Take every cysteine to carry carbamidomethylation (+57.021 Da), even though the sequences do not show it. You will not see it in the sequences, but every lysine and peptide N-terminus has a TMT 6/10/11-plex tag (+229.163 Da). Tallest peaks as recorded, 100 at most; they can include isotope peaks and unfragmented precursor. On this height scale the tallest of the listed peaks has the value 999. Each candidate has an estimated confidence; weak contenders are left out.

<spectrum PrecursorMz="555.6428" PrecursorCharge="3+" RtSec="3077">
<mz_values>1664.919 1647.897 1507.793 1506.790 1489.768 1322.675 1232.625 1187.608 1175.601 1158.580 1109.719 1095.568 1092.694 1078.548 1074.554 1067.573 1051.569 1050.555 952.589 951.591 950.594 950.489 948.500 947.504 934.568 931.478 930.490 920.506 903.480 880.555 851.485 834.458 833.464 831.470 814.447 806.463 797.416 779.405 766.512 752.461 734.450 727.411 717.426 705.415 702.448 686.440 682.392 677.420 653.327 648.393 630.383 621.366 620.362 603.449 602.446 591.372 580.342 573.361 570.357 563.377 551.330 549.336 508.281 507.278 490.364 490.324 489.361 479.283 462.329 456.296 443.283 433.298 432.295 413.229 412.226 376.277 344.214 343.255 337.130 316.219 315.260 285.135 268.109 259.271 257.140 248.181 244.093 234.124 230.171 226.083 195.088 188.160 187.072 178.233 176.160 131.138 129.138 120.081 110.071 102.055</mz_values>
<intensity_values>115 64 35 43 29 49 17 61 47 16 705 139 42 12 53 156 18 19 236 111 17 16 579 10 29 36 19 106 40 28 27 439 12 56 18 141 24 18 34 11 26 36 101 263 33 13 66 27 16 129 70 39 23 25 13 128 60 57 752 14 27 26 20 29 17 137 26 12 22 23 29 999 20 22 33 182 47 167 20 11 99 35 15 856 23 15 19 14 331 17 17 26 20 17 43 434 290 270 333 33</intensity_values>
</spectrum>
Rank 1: IFTGGENFHGK (prob. 99%)
PTMs: only the fixed ones | Precursor error: -1.3 ppm | Bond coverage: 10 of 10 | Neutral mass: 1663.907 Da | Order taken from the database: none
Peak assignments: 102.06 -> imm(E); 110.07 -> imm(H); 120.08 -> imm(F); 129.14 -> reporter; 131.14 -> reporter; 187.07 -> int(GE); 195.09 -> int(HG); 226.08 -> int(EN-H2O); 230.17 -> intact tag; 244.09 -> int(EN); 257.14 -> int(FH-CO); 285.14 -> int(FH); 315.26 -> a1; 343.26 -> b1; 376.28 -> y1; 433.30 -> y2; 462.33 -> a2; 490.32 -> b2; 563.38 -> a3; 570.36 -> y3; 573.36 -> b3-H2O; 591.37 -> b3; 630.38 -> b4-H2O; 648.39 -> b4; 653.33 -> y10-NH3++; 677.42 -> a5; 705.42 -> b5; 717.43 -> y4; 806.46 -> a6; 814.45 -> y5-NH3; 831.47 -> y5; 834.46 -> b6; 920.51 -> a7; 930.49 -> b7-H2O; 931.48 -> b7-NH3; 948.50 -> b7; 1067.57 -> a8; 1074.55 -> y8; 1078.55 -> b8-NH3; 1095.57 -> b8; 1158.58 -> y9-NH3; 1175.60 -> y9; 1232.63 -> b9; 1322.68 -> y10; 1664.92 -> precursor

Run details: The analysed material came from Bacillus subtilis PY79. Conditions of this sample: strain: PY79; material: mature spores; extract: high pH reversed-phase peptide fraction; fraction: 6. The digesting enzyme was trypsin. Instrument | Orbitrap Fusion.